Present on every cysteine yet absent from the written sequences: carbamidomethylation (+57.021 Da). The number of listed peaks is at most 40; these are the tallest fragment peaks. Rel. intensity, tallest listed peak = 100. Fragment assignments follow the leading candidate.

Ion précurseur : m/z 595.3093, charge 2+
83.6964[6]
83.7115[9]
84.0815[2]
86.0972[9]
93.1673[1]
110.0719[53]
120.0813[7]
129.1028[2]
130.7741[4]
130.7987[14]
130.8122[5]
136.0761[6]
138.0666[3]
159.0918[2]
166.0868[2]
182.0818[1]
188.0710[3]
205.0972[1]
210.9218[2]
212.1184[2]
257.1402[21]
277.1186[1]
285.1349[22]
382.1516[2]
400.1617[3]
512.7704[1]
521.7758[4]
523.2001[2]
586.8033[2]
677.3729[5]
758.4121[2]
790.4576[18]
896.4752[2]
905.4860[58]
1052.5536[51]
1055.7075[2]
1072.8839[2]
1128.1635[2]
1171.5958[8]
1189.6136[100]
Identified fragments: y1 166.0868, y5 677.3729, y6 790.4576, y7 905.4860, y8 1052.5536, b2 285.1349, b3 400.1617, b7 896.4752, b8++ 512.7704, y2-NH3 277.1186, b3-H2O 382.1516, a2 257.1402, precursor 1189.6136, Imm-L/I 86.0972, Imm-H 110.0719, Imm-F 120.0813
Top hit: HFDLNLRQF - firm
Mods: none | Formula: C55H80N16O14 | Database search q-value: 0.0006 | Organism: Homo sapiens | Neutral mass: 1188.604 Da

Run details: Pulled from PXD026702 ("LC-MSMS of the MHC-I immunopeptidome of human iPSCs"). The sample analysed here came from Homo sapiens. The study profiles MHC class I-presented peptides of human induced pluripotent stem cells to find pluripotency-associated peptides that could serve as shared tumor-specific antigens. Three iPSC lines were analysed either untreated or after interferon gamma treatment to raise MHC-I levels, each in two technical injections. Sample conditions: strain: Fibro-iPSC; material: cells; treatment: interferon gamma; dose: 40 ng/mL; time: 72 hours; extract: MHC class I immunoprecipitation (W6/32). The spectra come from peptides that were not subjected to protease digestion. Source instrument: Q Exactive HF.